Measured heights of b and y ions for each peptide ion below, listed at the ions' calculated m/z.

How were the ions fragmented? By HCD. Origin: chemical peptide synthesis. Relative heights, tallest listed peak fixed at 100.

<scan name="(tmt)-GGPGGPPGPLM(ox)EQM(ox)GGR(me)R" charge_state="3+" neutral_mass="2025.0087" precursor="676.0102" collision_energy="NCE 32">
<mass>175.119 230.143 287.192 344.213 367.690 432.211 459.279 498.287 555.309 606.314 652.362 736.361 806.436 841.909 863.415 926.456 1016.573 1292.651</mass>
<h>11 5 9 16 21 5 3 9 100 4 9 6 38 6 3 7 8 4</h>
<assignment>"y1" "y4 2+" "b1" "b2" "y6 2+" "y7 2+" "y4" "b4" "b5" "y5" "b6" "y13 2+" "b8" "y16 2+" "y7" "b17 2+" "b10" "b12"</assignment>
</scan>

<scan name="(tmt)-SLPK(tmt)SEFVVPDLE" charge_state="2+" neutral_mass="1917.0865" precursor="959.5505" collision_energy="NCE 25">
<mass>261.145 430.286 473.224 550.839 572.293 624.374 673.908 723.442 771.968 829.482 886.024 1346.808 1445.877</mass>
<h>2 3 26 2 4 3 17 100 2 32 21 2 8</h>
<assignment>"y2" "b2" "y4" "b6 2+" "y5" "b7 2+" "b8 2+" "b9 2+" "b10 2+" "b11 2+" "b12 2+" "b8" "b9"</assignment>
</scan>

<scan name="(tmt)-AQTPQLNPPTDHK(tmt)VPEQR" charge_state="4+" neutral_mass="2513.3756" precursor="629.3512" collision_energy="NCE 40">
<mass>175.119 301.207 303.178 429.266 479.267 493.303 511.618 529.273 530.314 561.833 619.346 627.366 628.341 630.013 662.364 669.870 718.396 755.425 765.399 766.923 823.944 868.509 880.486 982.552 1122.658 1237.685 1338.733 1435.786</mass>
<h>29 15 26 41 8 4 10 24 100 56 7 3 10 19 2 10 45 61 3 53 6 9 3 9 8 2 2 4</h>
<assignment>"y1" "b1" "y2" "b2" "y10 3+" "y6 2+" "y11 3+" "y4" "b3" "y7 2+" "y8 2+" "b4" "y5" "y14 3+" "y15 3+" "y9 2+" "y10 2+" "b5" "b12 2+" "y11 2+" "y12 2+" "b6" "y13 2+" "b7" "y7" "y8" "y9" "y10"</assignment>
</scan>

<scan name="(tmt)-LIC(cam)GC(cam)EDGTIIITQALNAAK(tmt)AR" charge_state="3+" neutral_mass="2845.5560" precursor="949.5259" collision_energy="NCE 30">
<mass>175.119 246.156 343.254 373.248 430.269 456.338 486.811 522.330 586.359 603.414 616.369 636.883 673.390 674.451 693.425 745.488 749.967 806.509 833.421 859.531 885.544 962.464 972.615 1007.578 1043.652 1077.491 1087.594 1116.104 1134.512 1171.711 1196.120 1235.560 1252.662 1272.759 1301.211 1336.729 1348.644 1385.843 1461.728 1498.927 1574.812</mass>
<h>33 13 73 7 7 73 7 13 13 13 33 40 13 20 40 20 27 13 20 53 87 20 60 13 67 60 20 33 13 53 67 67 53 100 13 33 60 53 33 20 20</h>
<assignment>"y1" "y2" "b1" "y5 2+" "y6 2+" "b2" "y7 2+" "y8 2+" "y9 2+" "y3" "b3" "y10 2+" "b4" "y4" "y11 2+" "y5" "y12 2+" "y13 2+" "b5" "y6" "y15 2+" "b6" "y7" "y17 2+" "y8" "b7" "y18 2+" "y19 2+" "b8" "y9" "y20 2+" "b9" "y21 2+" "y10" "b20 2+" "b21 2+" "b10" "y11" "b11" "y12" "b12"</assignment>
</scan>

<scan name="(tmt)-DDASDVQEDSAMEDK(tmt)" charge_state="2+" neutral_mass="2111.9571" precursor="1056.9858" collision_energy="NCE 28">
<mass>345.197 376.276 460.224 491.303 531.261 618.293 620.345 733.320 751.386 822.423 832.389 909.455 960.447 1089.490 1153.524 1204.517 1281.583 1291.549 1362.586 1380.651 1582.710 1622.669 1653.748 1737.696</mass>
<h>25 100 55 21 14 12 13 80 11 6 31 65 14 15 14 34 18 4 6 23 4 4 7 9</h>
<assignment>"b1" "y1" "b2" "y2" "b3" "b4" "y3" "b5" "y4" "y5" "b6" "y6" "b7" "b8" "y8" "b9" "y9" "b10" "b11" "y10" "y12" "b13" "y13" "b14"</assignment>
</scan>

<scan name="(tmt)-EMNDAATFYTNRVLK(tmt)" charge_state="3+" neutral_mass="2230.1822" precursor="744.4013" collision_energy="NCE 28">
<mass>359.213 372.768 376.276 480.314 489.360 490.253 561.845 588.428 604.296 635.379 719.323 721.422 756.940 790.360 814.454 822.388 861.397 871.475 928.464 936.996 959.620 962.445</mass>
<h>26 3 48 3 26 9 4 20 4 8 55 10 100 5 4 10 7 9 10 22 4 9</h>
<assignment>"b1" "y4 2+" "y1" "y6 2+" "y2" "b2" "y7 2+" "y3" "b3" "y8 2+" "b4" "y10 2+" "y11 2+" "b5" "y12 2+" "b12 2+" "b6" "y13 2+" "b14 2+" "y14 2+" "y6" "b7"</assignment>
</scan>

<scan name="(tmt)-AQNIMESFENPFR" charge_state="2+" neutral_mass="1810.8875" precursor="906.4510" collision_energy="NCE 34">
<mass>175.119 301.207 322.187 419.240 429.266 533.283 543.309 656.393 662.326 787.433 809.394 896.426 916.476 1003.508 1025.469 1150.576 1156.509 1269.593 1279.619 1383.636 1393.662 1511.695 1637.783</mass>
<h>63 100 5 54 76 98 94 79 7 44 11 68 61 27 21 13 47 17 43 24 31 17 8</h>
<assignment>"y1" "b1" "y2" "y3" "b2" "y4" "b3" "b4" "y5" "b5" "y6" "y7" "b6" "b7" "y8" "b8" "y9" "y10" "b9" "y11" "b10" "y12" "b12"</assignment>
</scan>

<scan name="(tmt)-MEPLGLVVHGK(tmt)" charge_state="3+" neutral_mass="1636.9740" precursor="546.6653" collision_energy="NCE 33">
<mass>285.682 335.216 361.211 376.276 384.750 433.297 441.292 469.803 490.253 570.356 574.871 587.306 603.349 631.860 669.424 700.390 757.412 768.493 870.496 969.564 1068.632</mass>
<h>100 25 3 12 7 94 1 2 15 67 3 3 3 1 21 4 32 3 31 18 9</h>
<assignment>"y3 2+" "y4 2+" "b1" "y1" "y5 2+" "y2" "y6 2+" "y7 2+" "b2" "y3" "y9 2+" "b3" "b9 2+" "b10 2+" "y4" "b4" "b5" "y5" "b6" "b7" "b8"</assignment>
</scan>

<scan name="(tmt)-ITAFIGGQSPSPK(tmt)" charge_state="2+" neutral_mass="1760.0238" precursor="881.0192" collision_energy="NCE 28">
<mass>343.254 376.276 444.302 473.328 515.339 550.319 560.361 623.853 657.413 662.407 709.896 744.445 775.492 832.513 872.504 889.534 929.525 986.547 1017.593 1099.631 1104.625 1246.699 1288.710 1317.736 1418.784</mass>
<h>65 7 29 100 48 2 7 2 94 71 4 47 83 26 69 14 21 76 30 27 31 13 16 8 14</h>
<assignment>"b1" "y1" "b2" "y2" "b3" "y9 2+" "y3" "y10 2+" "y4" "b4" "y12 2+" "y5" "b5" "b6" "y6" "b7" "y7" "y8" "b8" "y9" "b9" "y10" "b11" "y11" "y12"</assignment>
</scan>

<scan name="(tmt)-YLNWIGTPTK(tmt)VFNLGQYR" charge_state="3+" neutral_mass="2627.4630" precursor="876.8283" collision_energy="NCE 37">
<mass>175.119 338.182 393.234 466.241 506.318 523.262 620.361 636.346 677.396 750.389 776.446 806.440 816.979 826.970 855.480 866.514 897.458 912.022 919.524 940.048 976.545 996.526 997.069 1005.062 1053.611 1062.084 1077.593 1082.122 1118.626 1227.683 1353.784 1551.885</mass>
<h>43 11 86 6 40 20 100 11 14 17 94 89 26 14 60 14 31 34 31 6 31 23 17 9 9 14 20 6 14 11 6 20</h>
<assignment>"y1" "y2" "b1" "y3" "b2" "y4" "b3" "y5" "y9 2+" "y6" "y11 2+" "b4" "b10 2+" "y12 2+" "y13 2+" "b11 2+" "y7" "y14 2+" "b5" "b12 2+" "b6" "y8" "b13 2+" "y15 2+" "b14 2+" "y16 2+" "b7" "b15 2+" "y17 2+" "b17 2+" "y9" "y11"</assignment>
</scan>

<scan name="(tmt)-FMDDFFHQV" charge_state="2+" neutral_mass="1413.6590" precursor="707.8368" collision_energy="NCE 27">
<mass>246.145 377.239 383.204 508.279 530.272 585.268 623.306 649.297 677.341 738.333 792.367 885.401 1032.470 1169.529</mass>
<h>12 2 22 1 2 57 9 100 7 19 3 16 49 17</h>
<assignment>"y2" "b1" "y3" "b2" "y4" "b7 2+" "b3" "b8 2+" "y5" "b4" "y6" "b5" "b6" "b7"</assignment>
</scan>

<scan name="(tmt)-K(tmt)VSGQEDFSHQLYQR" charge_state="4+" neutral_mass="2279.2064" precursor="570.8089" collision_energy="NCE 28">
<mass>422.725 466.241 525.284 539.775 567.970 579.325 601.843 605.665 675.377 707.383 718.893</mass>
<h>29 29 14 29 57 43 100 14 14 29 43</h>
<assignment>"y6 2+" "y3" "b10 3+" "y8 2+" "b11 3+" "y4" "b7 2+" "b12 3+" "b8 2+" "y5" "b9 2+"</assignment>
</scan>

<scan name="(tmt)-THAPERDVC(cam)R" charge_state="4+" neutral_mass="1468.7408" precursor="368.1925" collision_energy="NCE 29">
<mass>175.119 234.642 311.152 331.218 335.150 353.177 417.698 434.218 466.224 468.277 501.743 539.314 549.245</mass>
<h>6 33 11 12 3 7 9 6 100 30 25 1 4</h>
<assignment>"y1" "b2 2+" "y7 3+" "b1" "y2" "y5 2+" "y6 2+" "y3" "y7 2+" "b2" "y8 2+" "b3" "y4"</assignment>
</scan>

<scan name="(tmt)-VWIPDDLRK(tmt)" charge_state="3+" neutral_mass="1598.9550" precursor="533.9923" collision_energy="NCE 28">
<mass>323.234 380.748 628.402 840.482 955.509</mass>
<h>100 19 5 5 19</h>
<assignment>"y3 2+" "y4 2+" "b3" "b5" "b6"</assignment>
</scan>